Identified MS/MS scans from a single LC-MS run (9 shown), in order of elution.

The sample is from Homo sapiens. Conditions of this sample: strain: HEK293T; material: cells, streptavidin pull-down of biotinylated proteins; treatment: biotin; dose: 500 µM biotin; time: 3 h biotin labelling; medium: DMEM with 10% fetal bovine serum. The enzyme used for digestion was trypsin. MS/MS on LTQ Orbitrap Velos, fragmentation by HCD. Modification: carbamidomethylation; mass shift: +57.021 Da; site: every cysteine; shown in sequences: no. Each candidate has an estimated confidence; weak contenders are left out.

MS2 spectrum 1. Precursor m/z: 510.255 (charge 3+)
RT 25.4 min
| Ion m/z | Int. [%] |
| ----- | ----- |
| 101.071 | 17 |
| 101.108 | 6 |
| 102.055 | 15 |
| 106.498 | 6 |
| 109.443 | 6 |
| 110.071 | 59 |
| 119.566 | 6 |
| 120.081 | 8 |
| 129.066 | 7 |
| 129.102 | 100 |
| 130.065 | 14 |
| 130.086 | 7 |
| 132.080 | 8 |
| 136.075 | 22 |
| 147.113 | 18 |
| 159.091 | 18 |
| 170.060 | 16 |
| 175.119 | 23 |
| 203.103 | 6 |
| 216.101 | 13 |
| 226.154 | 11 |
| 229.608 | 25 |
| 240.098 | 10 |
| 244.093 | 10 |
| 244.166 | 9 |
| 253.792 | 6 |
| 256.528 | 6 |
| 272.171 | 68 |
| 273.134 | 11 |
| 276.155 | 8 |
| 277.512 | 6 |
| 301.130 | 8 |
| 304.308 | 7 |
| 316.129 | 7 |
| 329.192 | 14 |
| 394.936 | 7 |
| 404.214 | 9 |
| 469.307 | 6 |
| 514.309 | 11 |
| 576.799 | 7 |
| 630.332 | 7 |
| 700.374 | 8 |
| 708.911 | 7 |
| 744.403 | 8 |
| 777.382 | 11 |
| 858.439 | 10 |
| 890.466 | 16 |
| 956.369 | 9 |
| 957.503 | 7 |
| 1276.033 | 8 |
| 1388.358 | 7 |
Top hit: WEQQVSAADGKPGR
Estimated probability: 0.90
Runners-up: none found
Taxon: Homo sapiens
Peak annotations:
- y(1), 175.119
- imm. W, 159.091
- imm. Q, 101.071
- imm. E, 102.055
- y(3), 329.192
- y(5), 514.309
- y(9), 858.439
- y(7), 700.374
- y(10), 957.503
- b(2), 316.129
- imm. K, 101.108

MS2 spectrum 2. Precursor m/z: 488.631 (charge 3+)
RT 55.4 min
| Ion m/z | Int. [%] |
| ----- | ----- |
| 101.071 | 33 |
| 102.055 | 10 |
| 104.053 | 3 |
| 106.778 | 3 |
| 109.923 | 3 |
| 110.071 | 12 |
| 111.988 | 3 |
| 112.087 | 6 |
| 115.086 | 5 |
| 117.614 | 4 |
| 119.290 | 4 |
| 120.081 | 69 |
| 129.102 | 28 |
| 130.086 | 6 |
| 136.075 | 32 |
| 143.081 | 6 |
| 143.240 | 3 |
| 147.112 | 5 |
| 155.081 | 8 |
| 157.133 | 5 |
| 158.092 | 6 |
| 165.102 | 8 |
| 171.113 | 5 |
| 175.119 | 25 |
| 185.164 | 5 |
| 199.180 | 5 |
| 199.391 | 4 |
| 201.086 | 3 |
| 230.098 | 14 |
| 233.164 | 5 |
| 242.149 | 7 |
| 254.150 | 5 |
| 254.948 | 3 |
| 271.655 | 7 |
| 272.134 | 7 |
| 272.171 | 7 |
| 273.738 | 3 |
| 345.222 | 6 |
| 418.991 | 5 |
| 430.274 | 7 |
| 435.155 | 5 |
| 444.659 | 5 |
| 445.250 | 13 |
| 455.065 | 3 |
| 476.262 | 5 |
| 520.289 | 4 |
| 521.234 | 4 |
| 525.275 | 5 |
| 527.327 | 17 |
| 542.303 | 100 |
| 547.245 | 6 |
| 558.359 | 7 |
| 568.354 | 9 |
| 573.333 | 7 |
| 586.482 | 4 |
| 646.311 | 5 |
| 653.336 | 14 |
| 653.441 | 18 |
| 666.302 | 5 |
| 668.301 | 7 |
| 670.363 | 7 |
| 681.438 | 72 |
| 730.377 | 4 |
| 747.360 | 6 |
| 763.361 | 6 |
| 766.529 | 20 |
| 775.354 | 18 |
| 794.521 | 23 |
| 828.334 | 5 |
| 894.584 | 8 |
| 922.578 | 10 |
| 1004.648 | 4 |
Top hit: ILRGLGAIQPGVNR
Estimated probability: 0.90
Runners-up: none found
Peak annotations:
- y(5), 542.303
- b(7), 681.438
- imm. Q, 101.071
- y(1), 175.119
- b(8), 794.521
- a(8), 766.529
- a(7), 653.441
- y(6)-NH3, 653.336
- y(4), 445.250
- b(9), 922.578
- a(9), 894.584
- y(5) 2+, 271.655
- int(LGA), 242.149
- y(2)-NH3, 272.134
- y(6), 670.363
- y(1)-NH3, 158.092
- imm. R-NH3, 112.087
- int(PGV), 254.150
- y(5)-NH3, 525.275
- a(2), 199.180

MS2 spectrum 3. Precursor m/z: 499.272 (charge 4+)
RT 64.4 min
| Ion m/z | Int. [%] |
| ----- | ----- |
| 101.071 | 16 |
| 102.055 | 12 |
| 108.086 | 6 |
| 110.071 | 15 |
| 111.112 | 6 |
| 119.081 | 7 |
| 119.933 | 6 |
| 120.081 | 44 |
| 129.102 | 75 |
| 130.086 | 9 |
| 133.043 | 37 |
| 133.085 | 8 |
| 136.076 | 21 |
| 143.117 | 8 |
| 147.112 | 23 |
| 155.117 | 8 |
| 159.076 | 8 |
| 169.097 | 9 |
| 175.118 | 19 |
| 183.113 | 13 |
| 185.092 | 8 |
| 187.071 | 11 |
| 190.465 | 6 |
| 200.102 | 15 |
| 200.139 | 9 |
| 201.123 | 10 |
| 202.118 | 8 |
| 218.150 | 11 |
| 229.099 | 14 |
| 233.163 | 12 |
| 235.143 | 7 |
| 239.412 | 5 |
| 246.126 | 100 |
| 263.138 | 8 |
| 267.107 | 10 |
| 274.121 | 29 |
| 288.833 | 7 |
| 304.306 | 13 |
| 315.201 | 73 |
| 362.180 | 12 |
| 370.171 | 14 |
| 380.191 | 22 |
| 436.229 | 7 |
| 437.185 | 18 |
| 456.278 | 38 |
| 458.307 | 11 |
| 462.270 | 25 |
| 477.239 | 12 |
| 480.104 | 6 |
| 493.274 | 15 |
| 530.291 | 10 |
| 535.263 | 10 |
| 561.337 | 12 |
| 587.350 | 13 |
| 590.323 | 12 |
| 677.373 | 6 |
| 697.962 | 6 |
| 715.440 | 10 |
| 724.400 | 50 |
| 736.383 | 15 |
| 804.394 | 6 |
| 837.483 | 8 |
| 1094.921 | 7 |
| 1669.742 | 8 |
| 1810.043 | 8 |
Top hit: EHLLQSNIGTGEKELGLR
Estimated probability: 0.90
Runners-up: none found
Taxon: Homo sapiens
Peak annotations:
- b(3), 380.191
- y(1), 175.118
- imm. Q, 101.071
- b(4), 493.274
- imm. H, 110.071
- y(5), 587.350
- b(3)-H2O, 362.180
- a(1), 102.055
- y(4), 458.307
- b(2), 267.107
- y(6), 715.440
- y(10) 2+, 530.291
- b(7)-H2O, 804.394
Probable co-eluting peptide: CLYVFPAK, 2+, precursor 499.26. Ions: y(1) 147.112, y(2) 218.150, b(2) 274.121, y(3) 315.201, b(3) 437.185, y(4) 462.270, y(5) 561.337, y(6) 724.400, y(7) 837.483

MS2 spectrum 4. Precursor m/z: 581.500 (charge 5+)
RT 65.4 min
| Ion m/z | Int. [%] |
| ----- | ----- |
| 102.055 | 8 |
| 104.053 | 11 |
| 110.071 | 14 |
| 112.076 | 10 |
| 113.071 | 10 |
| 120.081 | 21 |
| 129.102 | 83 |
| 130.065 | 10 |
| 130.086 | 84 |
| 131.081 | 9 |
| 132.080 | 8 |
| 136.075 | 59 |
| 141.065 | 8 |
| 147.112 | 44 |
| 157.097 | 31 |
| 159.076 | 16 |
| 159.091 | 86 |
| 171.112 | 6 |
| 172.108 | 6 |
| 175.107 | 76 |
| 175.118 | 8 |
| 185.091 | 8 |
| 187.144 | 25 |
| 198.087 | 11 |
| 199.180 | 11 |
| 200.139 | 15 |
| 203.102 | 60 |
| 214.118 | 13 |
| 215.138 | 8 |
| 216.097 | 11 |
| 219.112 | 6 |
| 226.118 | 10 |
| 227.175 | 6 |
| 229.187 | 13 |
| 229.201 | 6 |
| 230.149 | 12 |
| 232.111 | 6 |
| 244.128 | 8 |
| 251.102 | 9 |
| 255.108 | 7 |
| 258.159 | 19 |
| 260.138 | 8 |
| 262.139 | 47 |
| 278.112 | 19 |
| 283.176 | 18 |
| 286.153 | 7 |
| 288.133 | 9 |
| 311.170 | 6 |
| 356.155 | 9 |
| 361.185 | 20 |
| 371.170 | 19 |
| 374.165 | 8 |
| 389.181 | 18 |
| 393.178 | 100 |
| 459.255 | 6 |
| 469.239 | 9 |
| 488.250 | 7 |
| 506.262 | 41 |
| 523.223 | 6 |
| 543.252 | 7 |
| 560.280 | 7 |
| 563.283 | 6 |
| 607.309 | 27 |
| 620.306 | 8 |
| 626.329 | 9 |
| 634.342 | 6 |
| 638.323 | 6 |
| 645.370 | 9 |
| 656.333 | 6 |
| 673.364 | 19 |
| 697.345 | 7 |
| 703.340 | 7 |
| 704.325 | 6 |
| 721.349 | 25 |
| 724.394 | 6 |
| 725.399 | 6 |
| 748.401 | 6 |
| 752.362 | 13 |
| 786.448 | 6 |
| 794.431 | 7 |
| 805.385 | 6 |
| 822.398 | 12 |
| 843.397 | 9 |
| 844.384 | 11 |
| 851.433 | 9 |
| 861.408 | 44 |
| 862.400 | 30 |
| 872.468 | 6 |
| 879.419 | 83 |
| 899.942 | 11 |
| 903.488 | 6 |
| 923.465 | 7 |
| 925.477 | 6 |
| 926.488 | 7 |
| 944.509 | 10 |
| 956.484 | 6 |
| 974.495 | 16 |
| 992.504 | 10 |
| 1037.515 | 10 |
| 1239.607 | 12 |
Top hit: TTWVTKHAAENPGKYNILGTNTIMDK
Estimated probability: 0.99
Runners-up: none found
Taxon: Homo sapiens
Peak annotations:
- y(3), 393.178
- imm. W, 159.091
- y(1)-NH3, 130.086
- y(1)-H2O, 129.102
- y(8), 879.419
- a(2), 175.107
- b(2), 203.102
- imm. Y, 136.075
- y(2), 262.139
- y(8)-H2O, 861.408
- y(1), 147.112
- y(4), 506.262
- y(8)-NH3, 862.400
- y(5), 607.309
- y(6), 721.349
- int(TI-CO), 187.144
- int(PGKYNI), 673.364
- int(WV-CO), 258.159
- b(3)-H2O, 371.170
- int(YN), 278.112
- int(PGK), 283.176
- b(3), 389.181
- int(GT), 159.076
- y(9)-H2O, 974.495
- imm. H, 110.071
- int(TK), 230.149
- b(11), 1239.607
- y(7), 822.398
- imm. M, 104.053
- int(IL-CO), 199.180
- int(TN), 216.097
- int(TN-H2O), 198.087
- b(16) 2+, 899.942
- y(9), 992.504
- int(TW), 288.133
- int(GT-CO), 131.081
- int(GT-H2O), 141.065
- int(TI), 215.138
- int(GTNT), 374.165
- b(2)-H2O, 185.091
- imm. E, 102.055
- b(11) 2+, 620.306
- int(TW-CO), 260.138
- y(2)-H2O, 244.128
- b(13) 2+, 697.345
- y(6)-H2O, 703.340
- int(WV), 286.153
- int(PGKYN), 560.280
- b(4), 488.250
- b(8) M+1, 926.488
- b(10) 2+, 563.283
- int(LG), 171.112
- y(6)-NH3, 704.325
- b(17) 2+, 956.484
- b(8), 925.477
- int(IL), 227.175

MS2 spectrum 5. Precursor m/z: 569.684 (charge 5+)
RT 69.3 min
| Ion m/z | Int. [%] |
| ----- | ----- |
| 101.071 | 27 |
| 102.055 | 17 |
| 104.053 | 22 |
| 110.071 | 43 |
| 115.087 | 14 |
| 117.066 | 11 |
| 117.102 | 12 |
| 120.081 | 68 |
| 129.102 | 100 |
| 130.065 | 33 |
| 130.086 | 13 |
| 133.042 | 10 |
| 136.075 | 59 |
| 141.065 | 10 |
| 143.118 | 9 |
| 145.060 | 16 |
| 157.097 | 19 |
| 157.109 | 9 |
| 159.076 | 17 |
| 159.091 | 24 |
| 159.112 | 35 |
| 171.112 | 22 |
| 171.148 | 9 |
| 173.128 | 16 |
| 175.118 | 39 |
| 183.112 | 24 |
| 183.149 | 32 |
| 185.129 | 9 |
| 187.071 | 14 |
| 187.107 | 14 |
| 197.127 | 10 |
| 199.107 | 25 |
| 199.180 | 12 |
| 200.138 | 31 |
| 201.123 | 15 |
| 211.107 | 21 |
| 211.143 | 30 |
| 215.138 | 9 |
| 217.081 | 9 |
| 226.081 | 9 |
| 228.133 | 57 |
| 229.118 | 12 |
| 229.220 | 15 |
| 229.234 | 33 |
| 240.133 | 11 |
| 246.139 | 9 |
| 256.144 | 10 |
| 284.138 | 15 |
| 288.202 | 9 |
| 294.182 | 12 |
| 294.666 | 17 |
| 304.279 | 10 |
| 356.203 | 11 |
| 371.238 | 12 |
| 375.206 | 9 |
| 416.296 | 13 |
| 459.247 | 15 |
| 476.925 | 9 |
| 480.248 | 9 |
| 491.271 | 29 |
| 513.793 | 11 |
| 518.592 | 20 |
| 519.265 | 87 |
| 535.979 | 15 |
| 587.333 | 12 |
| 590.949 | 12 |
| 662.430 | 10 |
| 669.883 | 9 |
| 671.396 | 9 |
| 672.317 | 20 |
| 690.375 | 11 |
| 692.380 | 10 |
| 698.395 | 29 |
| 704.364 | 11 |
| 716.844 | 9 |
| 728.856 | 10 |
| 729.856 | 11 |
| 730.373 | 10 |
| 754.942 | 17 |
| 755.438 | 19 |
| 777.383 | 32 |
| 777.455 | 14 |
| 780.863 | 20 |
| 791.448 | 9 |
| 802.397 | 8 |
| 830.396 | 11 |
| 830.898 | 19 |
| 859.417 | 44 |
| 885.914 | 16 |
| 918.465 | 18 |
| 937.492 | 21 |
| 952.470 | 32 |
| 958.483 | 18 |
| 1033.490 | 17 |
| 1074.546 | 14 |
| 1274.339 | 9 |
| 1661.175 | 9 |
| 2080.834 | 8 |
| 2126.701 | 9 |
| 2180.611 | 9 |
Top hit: ARQYPWGVVQVENENHCDFVKLR
Estimated probability: 0.99
Runners-up: none found
Peak annotations:
- b(4), 519.265
- imm. F, 120.081
- imm. Y, 136.075
- b(7), 859.417
- imm. H, 110.071
- y(1), 175.118
- y(3)-NH3 2+, 200.138
- a(4), 491.271
- imm. Q, 101.071
- imm. W, 159.091
- y(7), 937.492
- y(12) 2+, 780.863
- y(13) 2+ M+1, 830.898
- b(8), 958.483
- imm. E, 102.055
- y(8), 1074.546
- y(6), 777.455
- y(3), 416.296
- b(3), 356.203
- y(13) 2+, 830.396
- y(5), 662.430
- imm. C(cam), 133.042
- y(1)-H2O, 157.109
- y(2), 288.202
- b(6), 802.397

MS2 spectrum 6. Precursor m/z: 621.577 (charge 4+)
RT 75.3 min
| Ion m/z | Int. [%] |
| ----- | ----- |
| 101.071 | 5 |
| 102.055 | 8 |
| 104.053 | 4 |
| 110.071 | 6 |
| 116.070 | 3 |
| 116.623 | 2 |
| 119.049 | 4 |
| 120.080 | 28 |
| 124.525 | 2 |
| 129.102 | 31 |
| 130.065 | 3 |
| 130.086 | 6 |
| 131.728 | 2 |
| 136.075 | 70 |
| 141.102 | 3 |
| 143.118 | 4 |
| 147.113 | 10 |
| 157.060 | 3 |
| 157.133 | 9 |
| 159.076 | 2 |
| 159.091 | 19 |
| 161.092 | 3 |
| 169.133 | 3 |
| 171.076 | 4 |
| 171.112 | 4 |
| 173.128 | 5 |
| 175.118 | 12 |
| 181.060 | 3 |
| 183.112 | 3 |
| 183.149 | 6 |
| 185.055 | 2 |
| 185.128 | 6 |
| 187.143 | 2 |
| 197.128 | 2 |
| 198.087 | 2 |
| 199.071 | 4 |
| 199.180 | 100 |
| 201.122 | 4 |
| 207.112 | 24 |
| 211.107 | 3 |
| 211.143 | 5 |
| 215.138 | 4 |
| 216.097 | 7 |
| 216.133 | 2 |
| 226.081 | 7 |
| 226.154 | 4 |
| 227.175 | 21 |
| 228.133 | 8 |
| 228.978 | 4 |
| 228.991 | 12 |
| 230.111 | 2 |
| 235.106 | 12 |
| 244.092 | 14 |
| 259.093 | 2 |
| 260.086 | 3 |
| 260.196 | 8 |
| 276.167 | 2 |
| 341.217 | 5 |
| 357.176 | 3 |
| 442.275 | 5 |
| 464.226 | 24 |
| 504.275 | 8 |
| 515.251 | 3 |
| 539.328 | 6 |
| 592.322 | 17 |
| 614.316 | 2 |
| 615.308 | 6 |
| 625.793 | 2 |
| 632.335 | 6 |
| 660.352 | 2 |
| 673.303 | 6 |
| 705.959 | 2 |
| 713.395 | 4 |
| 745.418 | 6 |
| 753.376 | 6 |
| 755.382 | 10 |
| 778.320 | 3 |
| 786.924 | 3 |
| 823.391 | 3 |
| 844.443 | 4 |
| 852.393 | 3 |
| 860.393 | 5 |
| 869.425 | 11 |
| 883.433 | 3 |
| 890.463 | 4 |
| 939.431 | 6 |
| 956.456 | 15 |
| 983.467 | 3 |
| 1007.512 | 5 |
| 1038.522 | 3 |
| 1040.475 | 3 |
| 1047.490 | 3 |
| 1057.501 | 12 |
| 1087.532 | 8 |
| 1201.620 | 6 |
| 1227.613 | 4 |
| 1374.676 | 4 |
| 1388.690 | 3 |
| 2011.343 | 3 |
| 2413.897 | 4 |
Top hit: LINEWSRPIFGLTSNYKGMTR
Estimated probability: 0.99
Runners-up: none found
Taxon: Homo sapiens
Peak annotations:
- a(2), 199.180
- imm. Y, 136.075
- imm. F, 120.080
- y(4), 464.226
- b(2), 227.175
- imm. W, 159.091
- y(5), 592.322
- y(8), 956.456
- int(NE), 244.092
- y(9), 1057.501
- y(1), 175.118
- y(7), 869.425
- y(6), 755.382
- imm. E, 102.055
- int(IN), 228.133
- int(NE-H2O), 226.081
- int(NE-CO), 216.097
- y(8)-NH3, 939.431
- int(PI-CO), 183.149
- b(3), 341.217
- int(PI), 211.143
- y(17) 2+, 1007.512
- int(GL-CO), 143.118
- int(LT), 215.138
- imm. M, 104.053
- y(11), 1227.613
- int(GL), 171.112
- y(12), 1374.676
- y(9)-NH3, 1040.475
- y(7)-NH3, 852.393
- int(INE), 357.176
- y(2), 276.167
- int(LT-CO), 187.143
- int(LT-H2O), 197.128

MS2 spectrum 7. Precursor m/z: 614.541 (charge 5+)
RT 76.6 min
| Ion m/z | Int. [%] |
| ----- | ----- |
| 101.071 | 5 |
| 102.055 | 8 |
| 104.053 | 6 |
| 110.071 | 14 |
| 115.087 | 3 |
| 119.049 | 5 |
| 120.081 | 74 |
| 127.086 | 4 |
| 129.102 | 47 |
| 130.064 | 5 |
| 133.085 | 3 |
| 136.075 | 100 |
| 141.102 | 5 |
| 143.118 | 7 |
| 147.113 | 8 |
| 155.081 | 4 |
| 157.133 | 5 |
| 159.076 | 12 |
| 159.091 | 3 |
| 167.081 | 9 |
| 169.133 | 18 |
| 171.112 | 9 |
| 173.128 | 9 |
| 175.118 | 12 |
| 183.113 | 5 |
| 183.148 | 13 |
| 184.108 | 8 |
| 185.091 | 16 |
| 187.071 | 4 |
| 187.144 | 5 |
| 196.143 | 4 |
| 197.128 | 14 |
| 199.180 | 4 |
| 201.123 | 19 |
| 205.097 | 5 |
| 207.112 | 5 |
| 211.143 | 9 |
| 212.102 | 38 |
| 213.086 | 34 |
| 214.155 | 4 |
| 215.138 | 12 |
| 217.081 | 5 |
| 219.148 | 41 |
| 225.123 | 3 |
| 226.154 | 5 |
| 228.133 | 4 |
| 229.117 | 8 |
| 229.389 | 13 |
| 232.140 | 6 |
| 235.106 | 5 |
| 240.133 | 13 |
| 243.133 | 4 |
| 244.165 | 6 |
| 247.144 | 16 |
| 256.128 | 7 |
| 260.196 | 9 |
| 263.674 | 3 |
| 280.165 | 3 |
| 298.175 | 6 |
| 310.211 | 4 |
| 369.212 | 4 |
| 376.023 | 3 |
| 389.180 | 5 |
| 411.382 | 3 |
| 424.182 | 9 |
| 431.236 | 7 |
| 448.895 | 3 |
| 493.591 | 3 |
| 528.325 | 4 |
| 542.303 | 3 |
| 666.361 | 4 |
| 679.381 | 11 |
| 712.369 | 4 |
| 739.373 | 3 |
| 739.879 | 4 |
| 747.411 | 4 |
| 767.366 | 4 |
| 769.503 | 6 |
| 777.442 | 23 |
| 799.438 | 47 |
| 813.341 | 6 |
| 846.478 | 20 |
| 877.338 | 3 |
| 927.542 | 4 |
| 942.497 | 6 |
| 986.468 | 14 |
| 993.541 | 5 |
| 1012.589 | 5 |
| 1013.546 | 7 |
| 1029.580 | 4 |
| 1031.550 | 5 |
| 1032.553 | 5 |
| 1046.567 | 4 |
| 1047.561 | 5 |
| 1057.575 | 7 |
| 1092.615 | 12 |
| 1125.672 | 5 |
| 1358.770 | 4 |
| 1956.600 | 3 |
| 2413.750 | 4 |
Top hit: VFGPTIVAHAVPNPDPVTMLQDIKRQPK
Estimated probability: 0.90
Runners-up: none found
Taxon: Homo sapiens
Peak annotations:
- imm. F, 120.081
- y(1)-H2O, 129.102
- a(2), 219.148
- y(13) 2+, 777.442
- b(2), 247.144
- imm. H, 110.071
- b(11), 1092.615
- y(11) 2+, 679.381
- int(PNPD), 424.182
- y(1), 147.113
- int(GPT), 256.128
- y(2), 244.165
- int(PVT), 298.175
- imm. M, 104.053
- y(6), 769.503
- y(8), 1012.589
- y(9), 1125.672
- y(2)-H2O, 226.154
- imm. Q, 101.071
- y(4), 528.325
- int(GPTI), 369.212
- int(PVT-H2O), 280.165
- int(PVTML), 542.303

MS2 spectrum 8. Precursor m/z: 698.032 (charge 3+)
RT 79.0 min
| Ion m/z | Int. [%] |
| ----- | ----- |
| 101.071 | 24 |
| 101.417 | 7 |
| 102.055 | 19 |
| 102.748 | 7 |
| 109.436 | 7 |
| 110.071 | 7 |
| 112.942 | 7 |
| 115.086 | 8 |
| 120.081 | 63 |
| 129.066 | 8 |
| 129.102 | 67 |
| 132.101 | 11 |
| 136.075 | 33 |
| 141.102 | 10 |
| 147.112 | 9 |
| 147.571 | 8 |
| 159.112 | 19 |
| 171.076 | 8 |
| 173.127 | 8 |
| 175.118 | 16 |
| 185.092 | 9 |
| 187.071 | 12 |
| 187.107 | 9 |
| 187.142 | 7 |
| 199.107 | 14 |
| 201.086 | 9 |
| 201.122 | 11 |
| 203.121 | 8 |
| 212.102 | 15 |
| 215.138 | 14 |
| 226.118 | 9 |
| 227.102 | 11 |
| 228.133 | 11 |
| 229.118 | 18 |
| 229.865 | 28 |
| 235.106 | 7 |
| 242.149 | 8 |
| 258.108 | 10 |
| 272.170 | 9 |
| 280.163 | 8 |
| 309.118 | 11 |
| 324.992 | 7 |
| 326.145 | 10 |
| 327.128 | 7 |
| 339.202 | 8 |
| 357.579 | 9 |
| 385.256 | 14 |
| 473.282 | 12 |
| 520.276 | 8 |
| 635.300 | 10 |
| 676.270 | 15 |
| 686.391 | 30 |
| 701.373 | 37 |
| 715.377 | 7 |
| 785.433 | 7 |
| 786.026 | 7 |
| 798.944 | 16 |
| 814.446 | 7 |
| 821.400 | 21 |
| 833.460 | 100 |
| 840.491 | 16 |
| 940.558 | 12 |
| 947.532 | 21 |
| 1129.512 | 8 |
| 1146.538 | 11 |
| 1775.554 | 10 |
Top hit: SVKEYVDPNNIFGNRNLL
Estimated probability: 0.90
Runners-up: none found
Taxon: Homo sapiens
Peak annotations:
- y(7), 833.460
- imm. F, 120.081
- imm. Y, 136.075
- y(6), 686.391
- b(7), 821.400
- a(2), 159.112
- imm. E, 102.055
- b(10), 1146.538
- y(1), 132.101
- int(PNN), 326.145
- b(2), 187.107
- b(10)-NH3, 1129.512
- int(VKEY), 520.276
- int(DPN), 327.128

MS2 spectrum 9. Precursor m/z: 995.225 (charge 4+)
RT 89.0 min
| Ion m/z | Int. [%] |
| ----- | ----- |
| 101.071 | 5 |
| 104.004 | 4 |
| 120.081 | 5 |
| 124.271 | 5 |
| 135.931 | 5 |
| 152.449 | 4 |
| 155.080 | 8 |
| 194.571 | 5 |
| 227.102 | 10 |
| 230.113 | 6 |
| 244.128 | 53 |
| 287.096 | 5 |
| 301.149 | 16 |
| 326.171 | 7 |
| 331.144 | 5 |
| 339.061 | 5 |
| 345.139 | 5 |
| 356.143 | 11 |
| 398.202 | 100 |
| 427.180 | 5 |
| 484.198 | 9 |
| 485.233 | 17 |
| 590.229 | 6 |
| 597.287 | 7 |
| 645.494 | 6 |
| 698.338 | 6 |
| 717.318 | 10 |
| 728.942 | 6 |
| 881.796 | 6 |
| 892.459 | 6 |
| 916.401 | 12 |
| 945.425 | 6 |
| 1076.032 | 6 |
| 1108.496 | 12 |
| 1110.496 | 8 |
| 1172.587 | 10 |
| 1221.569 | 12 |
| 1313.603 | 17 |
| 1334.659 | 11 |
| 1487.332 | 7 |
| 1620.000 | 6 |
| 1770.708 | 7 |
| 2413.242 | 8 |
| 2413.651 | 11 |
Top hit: YETLCQELALITQAVQSEMLETIPEEAGITMSPGPQ
Estimated probability: 0.90
Runners-up: none found
Taxon: Homo sapiens
Peak annotations:
- y(4), 398.202
- y(2), 244.128
- y(5), 485.233
- y(13), 1313.603
- y(3), 301.149
- b(10), 1221.569
- b(9), 1108.496
- b(11), 1334.659
- int(PEE), 356.143
- y(2)-NH3, 227.102
- y(7), 717.318
- int(PEEAG), 484.198
- int(PG), 155.080
- int(PEEAGI), 597.287
- int(TQ), 230.113
- int(PEEA), 427.180
- int(QSE), 345.139
- imm. Q, 101.071